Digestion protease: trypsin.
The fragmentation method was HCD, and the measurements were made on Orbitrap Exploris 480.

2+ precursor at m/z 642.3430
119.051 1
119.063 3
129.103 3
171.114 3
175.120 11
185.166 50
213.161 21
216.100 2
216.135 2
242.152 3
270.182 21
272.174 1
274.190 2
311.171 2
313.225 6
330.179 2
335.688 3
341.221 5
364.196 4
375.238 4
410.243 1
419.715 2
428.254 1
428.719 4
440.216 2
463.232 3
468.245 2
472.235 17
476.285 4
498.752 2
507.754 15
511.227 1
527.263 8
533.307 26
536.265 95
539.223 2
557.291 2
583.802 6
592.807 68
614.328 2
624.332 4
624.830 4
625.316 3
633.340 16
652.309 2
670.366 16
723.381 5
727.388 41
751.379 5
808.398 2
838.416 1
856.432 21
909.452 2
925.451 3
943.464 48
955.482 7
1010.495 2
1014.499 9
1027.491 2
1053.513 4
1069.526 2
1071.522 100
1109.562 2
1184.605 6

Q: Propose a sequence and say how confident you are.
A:
1) VLGASEGHGTTVR [0.99]

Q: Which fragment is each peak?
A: 171.114 [LG internal]; 175.120 [y1]; 185.166 [a2]; 213.161 [b2]; 216.100 [GAS internal]; 242.152 [LGA internal]; 270.182 [b3]; 274.190 [y2]; 313.225 [a4]; 335.688 [y6++]; 341.221 [b4]; 364.196 [y7++]; 375.238 [y3]; 410.243 [b5-H2O]; 419.715 [y8-H2O++]; 428.254 [b5]; 428.719 [y8++]; 463.232 [y9-H2O++]; 472.235 [y9++]; 476.285 [y4]; 498.752 [y10-H2O++]; 507.754 [y10++]; 527.263 [y11-H2O++]; 533.307 [y5]; 536.265 [y11++]; 557.291 [b6]; 583.802 [y12-H2O++]; 592.807 [y12++]; 633.340 [prec-H2O++]; 670.366 [y6]; 723.381 [a8]; 727.388 [y7]; 751.379 [b8]; 808.398 [b9]; 838.416 [y8-H2O]; 856.432 [y8]; 909.452 [b10]; 925.451 [y9-H2O]; 943.464 [y9]; 1010.495 [b11]; 1014.499 [y10]; 1053.513 [y11-H2O]; 1071.522 [y11]; 1109.562 [b12]; 1184.605 [y12]